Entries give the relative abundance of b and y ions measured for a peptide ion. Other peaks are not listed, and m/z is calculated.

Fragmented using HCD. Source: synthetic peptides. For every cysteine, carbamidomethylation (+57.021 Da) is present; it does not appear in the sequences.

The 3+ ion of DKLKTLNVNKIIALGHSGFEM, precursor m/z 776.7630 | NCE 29
150.06	50	y1
244.13	28	b2
279.10	6	y2
357.21	22	b3
485.31	6	b4
513.80	6	b9²⁺
577.85	33	b10²⁺
634.39	100	b11²⁺
651.85	11	y12²⁺
690.93	33	b12²⁺
699.44	11	b6
707.28	11	y6
726.45	17	b13²⁺
758.40	6	y14²⁺
764.30	33	y7
782.99	17	b14²⁺
877.39	22	y8
922.49	22	y17²⁺
948.42	50	y9
986.54	11	y18²⁺
1025.59	17	b19²⁺
1026.59	22	b9
1043.08	17	y19²⁺
1061.51	61	y10
1090.12	11	b20²⁺
1174.59	17	y11

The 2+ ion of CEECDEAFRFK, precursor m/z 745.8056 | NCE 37
147.11	12	y1
290.08	100	b2
294.18	18	y2
399.22	2	y6²⁺
419.12	46	b3
450.28	28	y3
456.73	2	y7²⁺
536.75	6	y8²⁺
579.15	3	b4
597.35	35	y4
599.22	1	b9²⁺
601.27	5	y9²⁺
668.39	59	y5
672.75	1	b10²⁺
694.18	5	b5
797.43	73	y6
912.46	57	y7
1072.49	72	y8
1197.43	4	b9
1201.53	70	y9
1330.57	9	y10

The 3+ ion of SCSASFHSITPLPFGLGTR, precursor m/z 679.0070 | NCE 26
175.12	5	y1
248.07	14	b2
333.19	2	y3
335.10	1	b3
374.21	54	y7²⁺
432.67	2	b8²⁺
479.28	8	y9²⁺
503.29	12	y5
529.80	7	y10²⁺
539.73	5	b10²⁺
588.26	10	b11²⁺
644.80	11	b12²⁺
650.36	11	y6
747.41	100	y7
850.96	7	y16²⁺
860.50	6	y8
894.48	28	y17²⁺
957.55	26	y9
977.41	7	b9
1058.60	6	y10
1078.46	18	b10
1288.60	12	b12

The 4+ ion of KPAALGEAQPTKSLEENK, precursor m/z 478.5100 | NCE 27
147.11	3	y1
226.15	1	b2
261.16	4	y2
297.19	2	b3
334.19	3	b7²⁺
349.19	8	y9³⁺
368.23	15	b4
369.71	4	b8²⁺
390.20	2	y3
424.23	2	y7²⁺
433.74	3	b9²⁺
474.75	4	y8²⁺
481.31	11	b5
515.27	2	y14³⁺
519.24	3	y4
523.28	100	y9²⁺
538.33	10	b6
587.31	3	y10²⁺
622.83	10	y11²⁺
632.33	1	y5
667.38	26	b7
687.35	3	y12²⁺
715.86	10	y13²⁺
719.36	6	y6
738.41	12	b8
847.45	4	y7
866.47	2	b9
948.50	2	y8
1045.55	4	y9

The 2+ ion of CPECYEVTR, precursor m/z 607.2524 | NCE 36
175.12	27	y1
258.09	11	b2
276.17	18	y2
375.24	26	y3
387.13	42	b3
504.28	35	y4
527.24	29	y8²⁺
667.34	61	y5
827.37	100	y6
956.41	96	y7
1053.47	35	y8

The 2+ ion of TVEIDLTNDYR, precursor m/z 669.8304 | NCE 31
175.12	11	y1
201.12	95	b2
330.17	56	b3
338.18	70	y2
443.25	2	b4
453.21	5	y3
558.28	3	b5
567.25	17	y4
668.30	50	y5
671.36	1	b6
781.38	47	y6
896.41	97	y7
1009.49	56	y8
1138.54	100	y9
1237.61	1	y10

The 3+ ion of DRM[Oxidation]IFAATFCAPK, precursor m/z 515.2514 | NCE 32
147.11	26	y1
210.09	6	b3²⁺
244.17	53	y2
266.63	6	b4²⁺
272.14	6	b2
311.65	9	y5²⁺
315.20	25	y3
340.17	5	b5²⁺
362.18	10	y6²⁺
375.68	7	b6²⁺
419.17	30	b3
475.23	38	y4
532.25	100	b4
622.30	59	y5
679.32	55	b5
723.35	75	y6
750.36	53	b6
794.39	41	y7
821.40	20	b7
865.42	36	y8